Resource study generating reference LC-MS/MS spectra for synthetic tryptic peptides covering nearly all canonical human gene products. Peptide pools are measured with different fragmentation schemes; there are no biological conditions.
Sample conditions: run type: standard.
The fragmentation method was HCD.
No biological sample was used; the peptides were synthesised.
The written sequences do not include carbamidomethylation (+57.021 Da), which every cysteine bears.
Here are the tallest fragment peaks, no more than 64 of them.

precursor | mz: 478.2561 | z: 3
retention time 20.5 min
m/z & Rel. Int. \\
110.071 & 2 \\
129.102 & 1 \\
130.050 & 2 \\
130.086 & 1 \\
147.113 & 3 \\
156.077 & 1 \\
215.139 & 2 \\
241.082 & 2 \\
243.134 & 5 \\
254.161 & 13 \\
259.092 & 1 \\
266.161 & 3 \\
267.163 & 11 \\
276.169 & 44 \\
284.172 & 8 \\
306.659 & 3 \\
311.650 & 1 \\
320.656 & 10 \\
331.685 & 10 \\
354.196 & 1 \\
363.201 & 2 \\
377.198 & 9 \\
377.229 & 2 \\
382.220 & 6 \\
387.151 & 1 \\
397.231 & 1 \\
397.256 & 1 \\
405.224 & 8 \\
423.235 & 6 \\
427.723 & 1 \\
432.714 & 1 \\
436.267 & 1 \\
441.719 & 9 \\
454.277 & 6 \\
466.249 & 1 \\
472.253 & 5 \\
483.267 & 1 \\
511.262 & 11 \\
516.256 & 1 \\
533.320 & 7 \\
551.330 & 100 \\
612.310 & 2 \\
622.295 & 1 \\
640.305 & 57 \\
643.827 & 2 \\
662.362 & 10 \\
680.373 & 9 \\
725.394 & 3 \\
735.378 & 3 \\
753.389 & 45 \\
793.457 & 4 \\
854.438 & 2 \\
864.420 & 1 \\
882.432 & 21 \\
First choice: RPQEELEPGIHK
Assignment confidence: 0.99
Not ruled out: n/a
PTMs: none
Molecular formula: C62H101N19O20
Intensity explained: 92%
Residues whose order the peaks leave open: R1-P2
Peak assignments:
y5: 551.33
b5: 640.31
b6: 753.39
y5^2: 276.17
b7: 882.43
b2: 254.16
b4: 511.26
y6-H2O^2: 331.69
y6-H2O: 662.36
b5^2: 320.66
b7^2: 441.72
b6^2: 377.20
y6: 680.37
y2: 284.17
PGIH internal: 405.22
y4: 454.28
b3: 382.22
EL internal: 243.13
parent-H2O^3: 472.25
y7: 793.46
y2-H2O: 266.16
y1: 147.11
b6-H2O: 735.38
a6: 725.39
imm H: 110.07
a7: 854.44
a5: 612.31
EL-CO internal: 215.14
EE-H2O internal: 241.08
b11^2: 643.83
y7^2: 397.23
QEE internal: 387.15
y3: 397.26
b7-H2O: 864.42
b5-H2O: 622.30
b7-H2O^2: 432.71
y4-H2O: 436.27
y1-H2O: 129.10
y1-NH3: 130.09
EE internal: 259.09
a4: 483.27
b5-H2O^2: 311.65